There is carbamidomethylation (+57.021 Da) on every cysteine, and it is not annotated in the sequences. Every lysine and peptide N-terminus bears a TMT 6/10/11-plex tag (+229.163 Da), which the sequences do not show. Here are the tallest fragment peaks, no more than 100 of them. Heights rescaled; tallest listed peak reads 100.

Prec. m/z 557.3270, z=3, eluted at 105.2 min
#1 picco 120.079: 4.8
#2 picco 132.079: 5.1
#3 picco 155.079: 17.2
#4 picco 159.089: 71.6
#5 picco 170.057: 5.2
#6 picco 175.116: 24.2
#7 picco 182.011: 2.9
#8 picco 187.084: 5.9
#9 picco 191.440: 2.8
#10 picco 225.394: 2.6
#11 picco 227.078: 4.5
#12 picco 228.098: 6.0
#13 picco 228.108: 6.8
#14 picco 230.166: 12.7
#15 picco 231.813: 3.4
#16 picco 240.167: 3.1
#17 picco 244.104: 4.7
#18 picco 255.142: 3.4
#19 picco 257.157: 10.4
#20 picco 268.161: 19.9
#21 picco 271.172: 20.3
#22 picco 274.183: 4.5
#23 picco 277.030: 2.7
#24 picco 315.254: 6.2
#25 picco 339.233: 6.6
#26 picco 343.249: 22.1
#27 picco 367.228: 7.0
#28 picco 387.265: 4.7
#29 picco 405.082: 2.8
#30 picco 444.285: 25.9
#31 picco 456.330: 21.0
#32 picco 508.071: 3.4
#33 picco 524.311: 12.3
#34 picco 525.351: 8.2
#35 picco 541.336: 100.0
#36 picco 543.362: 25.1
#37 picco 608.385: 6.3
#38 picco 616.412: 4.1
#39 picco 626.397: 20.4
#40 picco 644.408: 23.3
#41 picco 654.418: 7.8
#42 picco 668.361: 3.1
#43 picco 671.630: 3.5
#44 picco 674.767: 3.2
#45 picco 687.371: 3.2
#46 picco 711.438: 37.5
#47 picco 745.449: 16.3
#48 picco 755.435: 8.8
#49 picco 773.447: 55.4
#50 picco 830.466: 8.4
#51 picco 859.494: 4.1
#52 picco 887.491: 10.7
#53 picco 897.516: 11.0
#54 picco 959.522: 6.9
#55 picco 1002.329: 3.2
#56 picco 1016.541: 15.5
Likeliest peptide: LLSTEWGLPGLVR [high, 99%]
Chemical formula: C75[13C]4H129N18[15N]O20; Calculated monoisotopic mass: 1668.9766 Da; Mass error: -10.4 ppm; Bonds covered: 12 of 12; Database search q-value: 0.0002; Protein: PRELI domain containing protein 3A (Prelid3a, Q8VE85); Position in protein: 54-66; Protein's organism: Mus musculus; Precursor neutral mass: 1668.959 Da; Order taken from the database: none
Interpreted peaks: 155.08 = int(PG); 159.09 = immonium W; 175.12 = y(1)+; 230.17 = whole tag; 244.10 = int(WG); 257.16 = y(2)-NH3+; 268.16 = int(GLP); 271.17 = y(5)++; 274.18 = y(2)+; 315.25 = a(1)+; 343.25 = b(1)+; 367.23 = int(PGLV); 387.27 = y(3)+; 444.29 = y(4)+; 456.33 = b(2)+; 524.31 = y(5)-NH3+; 525.35 = b(3)-H2O+; 541.34 = y(5)+; 543.36 = b(3)+; 616.41 = a(4)+; 626.40 = b(4)-H2O+; 644.41 = b(4)+; 654.42 = y(6)+; 711.44 = y(7)+; 745.45 = a(5)+; 755.44 = b(5)-H2O+; 773.45 = b(5)+; 897.52 = y(8)+; 959.52 = b(6)+; 1016.54 = b(7)+

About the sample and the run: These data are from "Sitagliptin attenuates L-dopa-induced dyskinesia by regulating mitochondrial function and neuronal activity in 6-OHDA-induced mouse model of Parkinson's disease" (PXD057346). Organism(s): Mus musculus. Experimental condition: run type: fraction series; material: striatum; mixed conditions: vehicle + L-dopa and sitagliptin + L-dopa; fraction: fraction 03. Proteins were subjected to digestion with trypsin. Acquisition details: instrument Orbitrap Exploris 240, fragmentation HCD.